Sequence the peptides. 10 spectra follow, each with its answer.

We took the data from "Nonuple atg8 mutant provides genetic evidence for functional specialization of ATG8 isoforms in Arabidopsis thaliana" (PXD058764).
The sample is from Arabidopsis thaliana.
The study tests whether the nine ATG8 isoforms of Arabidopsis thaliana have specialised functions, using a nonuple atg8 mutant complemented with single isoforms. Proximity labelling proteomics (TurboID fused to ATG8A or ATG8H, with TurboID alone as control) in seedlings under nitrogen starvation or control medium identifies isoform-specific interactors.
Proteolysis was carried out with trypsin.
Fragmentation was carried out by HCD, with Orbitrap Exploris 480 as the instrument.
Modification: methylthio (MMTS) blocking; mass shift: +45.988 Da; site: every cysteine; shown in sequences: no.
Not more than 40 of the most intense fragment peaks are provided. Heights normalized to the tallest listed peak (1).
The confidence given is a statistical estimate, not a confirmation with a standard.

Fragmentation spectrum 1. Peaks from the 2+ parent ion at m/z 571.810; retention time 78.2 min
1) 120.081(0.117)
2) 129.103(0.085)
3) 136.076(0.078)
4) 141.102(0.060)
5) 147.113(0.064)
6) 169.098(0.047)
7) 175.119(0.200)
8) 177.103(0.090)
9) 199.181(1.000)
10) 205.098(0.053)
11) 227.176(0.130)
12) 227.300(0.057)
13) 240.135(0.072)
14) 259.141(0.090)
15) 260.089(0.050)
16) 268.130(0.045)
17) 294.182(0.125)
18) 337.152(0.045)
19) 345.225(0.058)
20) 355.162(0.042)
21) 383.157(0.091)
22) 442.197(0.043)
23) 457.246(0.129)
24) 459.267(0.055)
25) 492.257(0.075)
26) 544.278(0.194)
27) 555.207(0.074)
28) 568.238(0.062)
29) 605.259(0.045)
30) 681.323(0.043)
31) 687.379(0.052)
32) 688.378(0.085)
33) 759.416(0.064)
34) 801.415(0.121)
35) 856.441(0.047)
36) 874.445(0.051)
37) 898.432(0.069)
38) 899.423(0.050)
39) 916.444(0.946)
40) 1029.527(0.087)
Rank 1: LIDGSISYFK, secure, 99%
Mods: none; Monoisotopic mass: 1141.6019 Da; Intensity explained: 66%; Organism: Arabidopsis thaliana
Peak assignments:
147.113: y1 +K
294.182: y2 +F
457.246: y3 +Y
544.278: y4 +S
801.415: y7 +GSI
916.444: y8 +D
1029.527: y9 +I
227.176: b2 +LI
129.103: y1-H2O
898.432: y8-H2O
899.423: y8-NH3
199.181: a2
260.089: int. DGS
120.081: imm. F
136.076: imm. Y

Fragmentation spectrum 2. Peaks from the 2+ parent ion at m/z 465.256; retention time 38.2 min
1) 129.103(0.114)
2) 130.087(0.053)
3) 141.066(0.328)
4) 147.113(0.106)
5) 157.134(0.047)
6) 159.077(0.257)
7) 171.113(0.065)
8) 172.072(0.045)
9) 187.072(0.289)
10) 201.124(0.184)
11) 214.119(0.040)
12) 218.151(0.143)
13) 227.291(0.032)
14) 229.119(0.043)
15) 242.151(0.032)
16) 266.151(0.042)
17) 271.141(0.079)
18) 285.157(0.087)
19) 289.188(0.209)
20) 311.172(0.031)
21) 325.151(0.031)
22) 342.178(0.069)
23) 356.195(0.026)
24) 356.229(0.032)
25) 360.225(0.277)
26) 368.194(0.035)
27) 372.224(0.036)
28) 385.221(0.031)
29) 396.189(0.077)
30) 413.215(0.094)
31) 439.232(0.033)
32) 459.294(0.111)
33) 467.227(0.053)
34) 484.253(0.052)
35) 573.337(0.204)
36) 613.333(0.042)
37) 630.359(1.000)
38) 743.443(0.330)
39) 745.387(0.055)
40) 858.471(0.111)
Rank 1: ADLGNVAAAK, secure, 99%
Mods: none; Monoisotopic mass: 928.4978 Da; Intensity explained: 80%
Peak assignments:
147.113: y1 +K
218.151: y2 +A
289.188: y3 +A
360.225: y4 +A
459.294: y5 +V
573.337: y6 +N
630.359: y7 +G
743.443: y8 +L
372.224: y8++
858.471: y9 +D
187.072: b2 +AD
129.103: y1-H2O
130.087: y1-NH3
201.124: y2-NH3
613.333: y7-NH3
159.077: a2
171.113: int. LG
172.072: int. GN
214.119: int. NV
229.119: int. DL
242.151: int. VAA
271.141: int. GNV
285.157: int. LGN
342.178: int. GNVA
356.195: int. NVAA

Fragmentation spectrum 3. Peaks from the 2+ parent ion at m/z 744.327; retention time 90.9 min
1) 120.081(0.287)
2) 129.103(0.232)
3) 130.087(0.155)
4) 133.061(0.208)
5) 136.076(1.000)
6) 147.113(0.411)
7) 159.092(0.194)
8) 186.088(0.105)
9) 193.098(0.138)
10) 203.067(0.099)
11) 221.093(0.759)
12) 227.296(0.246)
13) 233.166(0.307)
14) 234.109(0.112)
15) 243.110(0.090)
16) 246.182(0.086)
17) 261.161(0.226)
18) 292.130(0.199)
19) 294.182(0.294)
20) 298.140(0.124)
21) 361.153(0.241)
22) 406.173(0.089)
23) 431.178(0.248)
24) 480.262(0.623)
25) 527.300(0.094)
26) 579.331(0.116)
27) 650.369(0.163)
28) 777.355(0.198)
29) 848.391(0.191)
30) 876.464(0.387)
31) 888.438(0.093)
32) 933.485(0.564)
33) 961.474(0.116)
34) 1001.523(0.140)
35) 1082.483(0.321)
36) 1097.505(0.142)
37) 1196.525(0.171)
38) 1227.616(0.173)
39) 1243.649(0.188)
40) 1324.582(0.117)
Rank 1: YGANCGPEAVWFK, secure, 99%
Mods: only the fixed ones; Monoisotopic mass: 1486.6373 Da; Intensity explained: 68%
Peak assignments:
147.113: y1 +K
294.182: y2 +F
480.262: y3 +W
579.331: y4 +V
650.369: y5 +A
876.464: y7 +PE
933.485: y8 +G
1082.483: y9 +C
1196.525: y10 +N
1324.582: y12 +GA
221.093: b2 +YG
292.130: b3 +A
406.173: b4 +N
129.103: y1-H2O
130.087: y1-NH3
193.098: a2
186.088: int. AN
243.110: int. GAN
298.140: int. PEA
120.081: imm. F
136.076: imm. Y
159.092: imm. W

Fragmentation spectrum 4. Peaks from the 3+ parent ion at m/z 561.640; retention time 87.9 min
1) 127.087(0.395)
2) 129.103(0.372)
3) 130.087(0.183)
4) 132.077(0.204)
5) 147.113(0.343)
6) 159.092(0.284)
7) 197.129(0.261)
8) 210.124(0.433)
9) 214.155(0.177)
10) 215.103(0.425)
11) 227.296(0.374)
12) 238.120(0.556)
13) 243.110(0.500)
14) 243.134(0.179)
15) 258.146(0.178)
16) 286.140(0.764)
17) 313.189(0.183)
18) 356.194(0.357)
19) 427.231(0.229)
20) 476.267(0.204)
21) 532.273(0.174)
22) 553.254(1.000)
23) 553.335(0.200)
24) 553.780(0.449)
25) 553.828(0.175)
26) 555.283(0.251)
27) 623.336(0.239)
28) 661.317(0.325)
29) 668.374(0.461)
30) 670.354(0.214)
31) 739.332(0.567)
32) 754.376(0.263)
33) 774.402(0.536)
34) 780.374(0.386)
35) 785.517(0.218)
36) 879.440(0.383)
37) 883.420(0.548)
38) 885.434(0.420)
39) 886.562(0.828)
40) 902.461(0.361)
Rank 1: NQIAQLLQLEQEQK, secure, 99%
Mods: none; Monoisotopic mass: 1681.8999 Da; Intensity explained: 32%
Peak assignments:
147.113: y1 +K
532.273: y4 +QEQ
661.317: y5 +E
774.402: y6 +L
902.461: y7 +Q
243.110: b2 +NQ
356.194: b3 +I
427.231: b4 +A
668.374: b6 +QL
129.103: y1-H2O
130.087: y1-NH3
258.146: y2-NH3
885.434: y7-NH3
313.189: int. QIA

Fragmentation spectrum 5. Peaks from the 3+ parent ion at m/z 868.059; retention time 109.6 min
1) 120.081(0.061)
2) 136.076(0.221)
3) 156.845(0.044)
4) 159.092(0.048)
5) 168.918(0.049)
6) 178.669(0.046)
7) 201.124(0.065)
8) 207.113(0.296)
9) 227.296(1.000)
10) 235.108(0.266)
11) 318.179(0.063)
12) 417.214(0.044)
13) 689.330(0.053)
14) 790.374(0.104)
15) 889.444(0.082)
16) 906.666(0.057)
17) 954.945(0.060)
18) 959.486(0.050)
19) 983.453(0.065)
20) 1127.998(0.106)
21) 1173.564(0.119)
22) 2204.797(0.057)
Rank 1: AYISSDGGWFMDVFHVTDQQGNK, probable, 90%
Mods: none; Monoisotopic mass: 2601.1594 Da; Intensity explained: 56%; Organism: Arabidopsis thaliana
Peak assignments:
318.179: y3 +GNK
689.330: y6 +DQQ
790.374: y7 +T
889.444: y8 +V
1173.564: y10 +FH
954.945: y16++
983.453: y17++ +G
1127.998: y20++ +SSD
235.108: b2 +AY
417.214: b4-H2O
207.113: a2
201.124: int. IS
120.081: imm. F
136.076: imm. Y
159.092: imm. W

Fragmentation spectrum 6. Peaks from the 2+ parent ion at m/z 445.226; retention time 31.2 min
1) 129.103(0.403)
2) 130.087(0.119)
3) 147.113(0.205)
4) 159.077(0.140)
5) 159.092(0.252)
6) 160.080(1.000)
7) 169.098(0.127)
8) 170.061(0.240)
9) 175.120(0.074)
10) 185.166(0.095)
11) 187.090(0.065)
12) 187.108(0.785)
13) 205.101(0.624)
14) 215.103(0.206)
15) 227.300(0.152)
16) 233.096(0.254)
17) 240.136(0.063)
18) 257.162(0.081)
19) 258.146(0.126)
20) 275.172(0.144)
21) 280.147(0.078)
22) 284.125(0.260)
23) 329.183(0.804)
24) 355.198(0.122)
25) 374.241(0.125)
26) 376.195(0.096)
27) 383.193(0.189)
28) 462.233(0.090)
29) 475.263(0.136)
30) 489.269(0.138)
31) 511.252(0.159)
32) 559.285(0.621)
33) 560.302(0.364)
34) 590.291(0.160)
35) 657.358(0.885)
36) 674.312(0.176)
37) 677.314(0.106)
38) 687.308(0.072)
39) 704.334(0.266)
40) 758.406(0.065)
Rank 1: MTPADVQK, secure, 99%
Mods: none; Monoisotopic mass: 888.4375 Da; Intensity explained: 49%
Peak assignments:
147.113: y1 +K
275.172: y2 +Q
374.241: y3 +V
489.269: y4 +D
560.302: y5 +A
657.358: y6 +P
329.183: y6++
758.406: y7 +T
233.096: b2 +MT
129.103: y1-H2O
130.087: y1-NH3
257.162: y2-H2O
258.146: y2-NH3
205.101: a2
284.125: int. PAD
383.193: int. PADV
511.252: int. PADVQ

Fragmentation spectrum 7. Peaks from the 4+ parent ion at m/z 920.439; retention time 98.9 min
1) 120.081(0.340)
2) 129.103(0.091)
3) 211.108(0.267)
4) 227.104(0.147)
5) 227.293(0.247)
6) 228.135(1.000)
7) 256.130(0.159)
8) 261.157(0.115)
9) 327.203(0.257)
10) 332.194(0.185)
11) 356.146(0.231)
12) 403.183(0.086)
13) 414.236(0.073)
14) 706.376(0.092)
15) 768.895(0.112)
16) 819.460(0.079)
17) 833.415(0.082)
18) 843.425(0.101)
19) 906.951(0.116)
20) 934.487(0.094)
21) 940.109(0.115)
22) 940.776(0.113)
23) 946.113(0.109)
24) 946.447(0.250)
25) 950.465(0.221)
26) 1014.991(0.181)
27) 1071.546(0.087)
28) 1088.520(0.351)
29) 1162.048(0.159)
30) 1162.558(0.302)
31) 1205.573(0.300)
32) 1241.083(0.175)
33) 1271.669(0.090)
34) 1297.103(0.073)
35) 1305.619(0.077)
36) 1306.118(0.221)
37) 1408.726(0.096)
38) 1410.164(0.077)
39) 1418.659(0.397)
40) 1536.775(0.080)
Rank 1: VQVSSVENPEEASFFESFEGAHSLHDLSSSIANK, secure, 99%
Mods: none; Monoisotopic mass: 3677.7122 Da; Intensity explained: 91%
Peak assignments:
261.157: y2 +NK
332.194: y3 +A
706.376: y7
819.460: y8 +L
934.487: y9 +D
1071.546: y10 +H
1271.669: y12 +SL
1408.726: y13 +H
1536.775: y15 +GA
768.895: y15++
833.415: y16++ +E
906.951: y17++ +F
950.465: y18++ +S
1014.991: y19++ +E
1088.520: y20++ +F
1162.048: y21++ +F
1205.573: y22++ +S
1241.083: y23++ +A
1305.619: y24++ +E
1418.659: y26++ +PE
946.113: y26+++
228.135: b2 +VQ
327.203: b3 +V
414.236: b4 +S
843.425: b8
129.103: y1-H2O
1297.103: y24-NH3++
1410.164: y26-NH3++
211.108: b2-NH3
227.104: int. PE
356.146: int. PEE
403.183: int. SSVE
120.081: imm. F
946.447: y26+++ isotope
1162.558: y21++ isotope
1306.118: y24++ isotope

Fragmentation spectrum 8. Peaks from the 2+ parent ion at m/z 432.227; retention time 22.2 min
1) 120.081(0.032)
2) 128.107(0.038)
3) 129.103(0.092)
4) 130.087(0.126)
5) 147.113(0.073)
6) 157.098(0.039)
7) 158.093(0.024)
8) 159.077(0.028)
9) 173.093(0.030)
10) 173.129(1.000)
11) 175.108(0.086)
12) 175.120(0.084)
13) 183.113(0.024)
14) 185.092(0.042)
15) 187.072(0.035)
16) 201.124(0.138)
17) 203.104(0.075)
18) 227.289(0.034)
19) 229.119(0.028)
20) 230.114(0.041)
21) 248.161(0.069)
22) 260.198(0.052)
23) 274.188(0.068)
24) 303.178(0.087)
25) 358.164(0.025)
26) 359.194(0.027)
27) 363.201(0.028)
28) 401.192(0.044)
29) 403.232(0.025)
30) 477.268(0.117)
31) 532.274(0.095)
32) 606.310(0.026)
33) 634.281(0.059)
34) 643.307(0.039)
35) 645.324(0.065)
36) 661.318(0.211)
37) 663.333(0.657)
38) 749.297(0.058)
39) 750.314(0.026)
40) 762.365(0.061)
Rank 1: SLGETQTK, secure, 99%
Mods: none; Monoisotopic mass: 862.4396 Da; Intensity explained: 64%
Peak assignments:
147.113: y1 +K
248.161: y2 +T
477.268: y4 +TQ
606.310: y5 +E
663.333: y6 +G
201.124: b2 +SL
129.103: y1-H2O
130.087: y1-NH3
359.194: y3-NH3
645.324: y6-H2O
183.113: b2-H2O
173.129: a2
159.077: int. GE-CO
187.072: int. GE
230.114: int. TQ

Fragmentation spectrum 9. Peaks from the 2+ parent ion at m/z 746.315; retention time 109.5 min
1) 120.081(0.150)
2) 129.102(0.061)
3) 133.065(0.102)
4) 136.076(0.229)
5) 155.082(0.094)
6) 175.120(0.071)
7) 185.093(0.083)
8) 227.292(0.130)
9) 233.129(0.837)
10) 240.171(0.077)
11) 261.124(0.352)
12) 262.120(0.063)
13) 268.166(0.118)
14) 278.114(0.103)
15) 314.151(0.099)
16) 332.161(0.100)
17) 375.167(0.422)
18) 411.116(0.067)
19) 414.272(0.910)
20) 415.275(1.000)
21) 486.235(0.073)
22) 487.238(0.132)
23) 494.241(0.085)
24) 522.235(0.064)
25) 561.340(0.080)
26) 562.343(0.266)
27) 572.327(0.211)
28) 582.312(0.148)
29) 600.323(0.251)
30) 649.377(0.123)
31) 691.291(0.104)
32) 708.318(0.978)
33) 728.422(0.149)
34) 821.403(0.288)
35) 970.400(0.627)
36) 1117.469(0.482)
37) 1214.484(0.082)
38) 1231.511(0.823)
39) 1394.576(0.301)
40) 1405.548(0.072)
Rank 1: PYNFCLPSLSCR, secure, 99%
Mods: only the fixed ones; Monoisotopic mass: 1490.6179 Da; Intensity explained: 60%
Peak assignments:
175.120: y1 +R
708.318: y6
821.403: y7 +L
970.400: y8 +C
1117.469: y9 +F
1231.511: y10 +N
1394.576: y11 +Y
261.124: b2 +PY
375.167: b3 +N
522.235: b4 +F
691.291: y6-NH3
1214.484: y10-NH3
233.129: a2
494.241: a4
185.093: int. PS
262.120: int. NF
278.114: int. YN
411.116: int. NFC
120.081: imm. F
136.076: imm. Y

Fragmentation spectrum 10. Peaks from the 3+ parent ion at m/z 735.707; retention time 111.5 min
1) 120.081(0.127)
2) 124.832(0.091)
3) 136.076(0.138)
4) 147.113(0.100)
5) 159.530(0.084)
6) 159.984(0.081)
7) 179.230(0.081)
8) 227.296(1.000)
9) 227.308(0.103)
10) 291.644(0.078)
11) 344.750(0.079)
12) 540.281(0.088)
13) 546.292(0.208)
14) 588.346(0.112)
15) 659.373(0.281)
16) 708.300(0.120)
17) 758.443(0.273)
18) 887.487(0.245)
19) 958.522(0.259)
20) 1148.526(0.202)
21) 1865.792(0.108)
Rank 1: VSGPAQFTTSGDVAEVIEELR, probable, 90%
Mods: none; Monoisotopic mass: 2204.0961 Da; Intensity explained: 44%
Peak assignments:
546.292: y4
659.373: y5 +I
758.443: y6 +V
887.487: y7 +E
958.522: y8 +A
540.281: b6
1148.526: b12
120.081: imm. F